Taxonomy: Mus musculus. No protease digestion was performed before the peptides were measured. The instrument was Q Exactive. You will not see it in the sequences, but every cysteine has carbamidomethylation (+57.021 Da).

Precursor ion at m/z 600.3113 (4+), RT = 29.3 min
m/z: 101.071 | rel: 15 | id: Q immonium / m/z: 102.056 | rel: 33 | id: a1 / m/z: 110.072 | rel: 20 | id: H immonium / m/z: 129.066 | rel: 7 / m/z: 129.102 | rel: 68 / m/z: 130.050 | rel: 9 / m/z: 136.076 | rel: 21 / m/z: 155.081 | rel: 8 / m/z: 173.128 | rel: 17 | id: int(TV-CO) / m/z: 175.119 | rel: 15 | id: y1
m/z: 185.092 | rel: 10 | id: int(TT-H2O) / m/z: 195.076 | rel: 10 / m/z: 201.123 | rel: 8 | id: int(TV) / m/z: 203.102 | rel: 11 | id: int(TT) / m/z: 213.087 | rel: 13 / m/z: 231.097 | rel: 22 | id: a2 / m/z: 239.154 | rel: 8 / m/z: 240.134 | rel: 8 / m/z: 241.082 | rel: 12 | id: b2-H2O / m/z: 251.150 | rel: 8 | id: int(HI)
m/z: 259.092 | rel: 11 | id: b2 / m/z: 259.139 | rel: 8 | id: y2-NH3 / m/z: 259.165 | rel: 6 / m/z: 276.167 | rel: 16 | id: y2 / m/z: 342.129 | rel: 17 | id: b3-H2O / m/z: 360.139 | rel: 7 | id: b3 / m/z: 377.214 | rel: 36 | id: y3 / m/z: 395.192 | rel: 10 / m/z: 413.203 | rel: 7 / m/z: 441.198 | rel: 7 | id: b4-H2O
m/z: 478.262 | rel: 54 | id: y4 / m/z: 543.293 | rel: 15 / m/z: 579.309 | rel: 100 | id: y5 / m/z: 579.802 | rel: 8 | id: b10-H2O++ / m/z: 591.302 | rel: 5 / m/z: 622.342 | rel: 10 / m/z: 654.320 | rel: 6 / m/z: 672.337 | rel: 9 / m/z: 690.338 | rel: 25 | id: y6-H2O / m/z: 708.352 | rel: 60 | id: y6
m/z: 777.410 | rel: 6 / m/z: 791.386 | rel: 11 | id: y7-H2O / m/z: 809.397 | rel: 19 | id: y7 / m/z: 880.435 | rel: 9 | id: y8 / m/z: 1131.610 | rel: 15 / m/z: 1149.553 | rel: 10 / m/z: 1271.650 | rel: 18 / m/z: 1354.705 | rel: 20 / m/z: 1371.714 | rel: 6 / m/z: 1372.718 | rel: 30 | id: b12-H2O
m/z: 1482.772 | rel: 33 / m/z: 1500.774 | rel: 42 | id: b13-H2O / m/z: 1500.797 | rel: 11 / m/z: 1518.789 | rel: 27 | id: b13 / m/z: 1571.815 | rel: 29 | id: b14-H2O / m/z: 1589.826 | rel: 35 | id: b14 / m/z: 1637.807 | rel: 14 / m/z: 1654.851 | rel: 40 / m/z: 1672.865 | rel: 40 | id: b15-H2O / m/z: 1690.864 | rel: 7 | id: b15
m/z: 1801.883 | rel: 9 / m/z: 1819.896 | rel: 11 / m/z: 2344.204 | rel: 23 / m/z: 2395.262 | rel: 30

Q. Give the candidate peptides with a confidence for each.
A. EETVTTKHIHITQATETTTTR (confidence 0.99)

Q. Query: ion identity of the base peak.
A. The ion at m/z 579.309 is y5, corresponding to the last 5 residues (TTTTR), charge 1+.

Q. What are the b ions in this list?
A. b2, b3, b13, b14 and b15.